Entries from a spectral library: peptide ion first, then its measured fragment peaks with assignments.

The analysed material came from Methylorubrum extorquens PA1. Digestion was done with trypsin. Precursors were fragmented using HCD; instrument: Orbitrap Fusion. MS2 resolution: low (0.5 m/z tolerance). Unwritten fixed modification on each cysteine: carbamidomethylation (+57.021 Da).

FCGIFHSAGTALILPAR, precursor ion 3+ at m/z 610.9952
```
  120.13/100% imm. F
  129.21/69%
  143.20/61%
  146.98/25%
  157.04/27% y1-H2O
  165.15/45%
  173.16/30%
  175.11/52% y1
  186.10/48%
  228.90/29% y4^2
  233.15/58%
  261.12/41%
  326.02/26%
  343.19/96% y3
  369.17/30%
  372.06/25%
  385.09/31%
  428.70/26%
  456.28/91% y4
  469.26/35%
  526.96/31%
  544.43/31%
  557.47/29%
  558.80/66%
  566.41/36%
  569.46/84% y5
  570.64/29% y5 isotope
  575.59/31% b11^2
  576.35/28%
  579.84/95%
  580.93/32%
  587.76/29%
  594.68/37%
  596.78/46%
  602.18/45%
  605.57/86%
  658.30/29%
  659.26/33%
  660.51/45%
  682.58/53% y6
  701.52/28%
  706.17/34%
  712.95/31%
  714.54/25%
  715.81/86%
  731.25/34%
  738.62/35%
  742.43/27%
  753.53/46% y7
  757.93/25%
  762.81/54% y15^2
  773.55/91%
  774.47/30%
  777.57/39%
  790.29/35%
  824.68/31%
  837.68/28%
  891.48/27%
  911.61/24% y9
  922.62/39%
  962.54/41%
  979.63/32%
  1070.66/30%
  1086.65/33%
```
Probability: 99%

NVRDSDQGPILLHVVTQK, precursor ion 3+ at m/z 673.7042
```
  129.23/57% y1-H2O
  130.26/32%
  147.20/47% y1
  157.15/22%
  240.07/20%
  301.07/20%
  353.35/24% b3-NH3
  356.53/19% y6^2
  373.16/28%
  412.94/38% y7^2
  428.10/25%
  432.97/22%
  449.52/26%
  475.26/41% y4
  482.47/20%
  485.26/65% b4 or b9^2
  524.87/28%
  527.79/26%
  533.10/20%
  535.18/29%
  541.80/60% b10^2
  567.04/20%
  574.30/72% y5
  575.27/25% y5 isotope
  590.42/19%
  602.63/26%
  604.41/22%
  605.53/27%
  622.68/18%
  628.60/24%
  643.88/44%
  656.63/28%
  658.82/45%
  659.44/39%
  665.74/31%
  667.77/63% precursor-H2O^3
  687.45/43% b6
  711.60/53% y6
  728.88/33%
  745.65/23%
  750.81/18%
  759.61/31%
  771.75/26%
  772.75/36% b14^2
  773.47/54%
  779.44/21%
  795.87/37%
  810.51/19%
  815.41/34% b7
  822.85/74% b15^2
  824.70/80% y7
  825.49/19%
  864.02/25% b16-H2O^2
  872.55/100% b8
  873.48/28% b8 isotope
  874.53/22%
  880.69/30%
  889.36/24%
  920.53/18% y8-NH3
  937.51/53% y8
  945.71/20%
  1082.69/27% b10
  1195.61/34% b11
  1308.74/26% b12
```
Probability: 99%

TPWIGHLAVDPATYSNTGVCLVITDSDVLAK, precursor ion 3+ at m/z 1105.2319
```
  185.17/49%
  299.27/46%
  314.20/36%
  331.12/62% y3
  385.18/62% b3
  432.26/29%
  479.11/68%
  486.29/39%
  502.42/30%
  545.46/37% y5
  568.47/34%
  594.53/30% b11^2
  607.48/41%
  632.51/30% y6
  636.95/41%
  671.37/92%
  672.16/44%
  684.76/32%
  711.35/32%
  747.28/47% y7
  753.67/29%
  762.30/35%
  797.62/28%
  805.53/31% b15^2 or b7
  812.77/34%
  848.49/100% y8
  849.66/73%
  850.41/27%
  893.63/36%
  901.11/31%
  911.76/41%
  926.61/33%
  929.12/38%
  946.04/39%
  946.79/39%
  961.57/91% y9
  970.27/54%
  975.56/56% b9
  977.85/57%
  986.63/30%
  993.25/27%
  1019.04/40%
  1060.66/28% y10
  1061.91/66%
  1062.79/53%
  1088.18/56%
  1090.71/37% b10
  1092.55/45%
  1101.56/59%
  1102.51/58%
  1114.61/31%
  1173.73/52% y11
  1187.92/29%
  1247.32/56%
  1258.05/36%
  1281.20/33%
  1330.18/28%
  1333.91/30% y12
  1334.86/44%
  1364.91/27%
  1376.77/39%
  1377.80/40%
  1427.17/30%
  1490.68/28%
```
Probability: 99%

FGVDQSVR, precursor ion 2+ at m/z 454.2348
```
  110.24/2%
  120.08/100%
  121.11/7%
  129.26/7%
  132.30/3%
  136.10/3%
  142.25/7%
  157.15/21% y1-H2O
  158.23/6%
  167.09/4%
  175.08/20% y1
  177.19/17% a2
  183.12/2%
  185.10/10%
  186.19/3%
  187.10/11% b2-H2O
  201.14/2%
  205.04/28% b2
  205.94/4%
  215.12/6%
  219.34/2%
  244.10/3%
  257.17/4% y2-NH3
  258.14/6%
  259.17/5%
  261.49/3%
  274.15/3% y2
  275.92/7%
  287.17/3%
  308.13/3%
  313.02/3%
  314.09/5%
  321.65/3%
  343.29/3%
  361.21/8% y3
  375.20/4%
  377.30/5%
  378.32/3%
  399.07/2%
  402.26/3%
  418.95/3%
  465.69/2%
  471.29/3% y4-H2O
  472.30/10% y4-NH3
  487.25/5%
  488.45/3%
  489.27/35% y4
  490.45/14% y4 isotope
  522.28/13%
  523.27/3%
  548.78/2%
  587.20/5%
  593.32/7%
  594.21/7%
  604.32/74% y5
  605.49/9% y5 isotope
  703.48/28% y6
  704.48/3% y6 isotope
  722.52/13%
  723.36/10%
  760.44/40% y7
  761.50/12% y7 isotope
  793.56/7%
  794.25/10%
```
Probability: 99%

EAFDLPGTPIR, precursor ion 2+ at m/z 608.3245
```
  120.18/8% imm. F
  130.28/5%
  155.08/4%
  157.17/6% y1-H2O
  173.02/8%
  175.09/5% y1
  183.06/7% b2-H2O
  185.17/3%
  187.12/6%
  199.14/10%
  201.14/15% b2
  221.20/6%
  227.17/9%
  229.02/5%
  245.09/6%
  249.03/33%
  263.14/18% y5-H2O^2
  266.16/3%
  279.94/3%
  320.56/7%
  330.02/7%
  334.16/6%
  362.19/19%
  362.97/4%
  368.33/3%
  376.09/4%
  377.51/5%
  385.20/10% y3
  386.14/5%
  399.03/9%
  416.29/4%
  417.25/10%
  427.06/18%
  429.27/3%
  445.13/23% b4-H2O
  447.12/3%
  456.01/3%
  463.14/6% b4
  475.21/4%
  486.25/3% y4
  488.24/6%
  498.16/4%
  526.26/4%
  531.47/5%
  543.43/6% y5
  559.30/26% b5-NH3
  560.26/4% b5-NH3 isotope
  576.20/3%
  589.54/4%
  620.60/4%
  640.41/100% y6
  641.47/24% y6 isotope
  672.54/26%
  673.52/5%
  710.31/3%
  753.75/5%
  767.26/3%
  771.53/6%
  789.57/8%
  790.45/3%
  846.38/4%
  868.64/4% y8
  886.66/3%
  1015.63/6% y9
```
Probability: 99%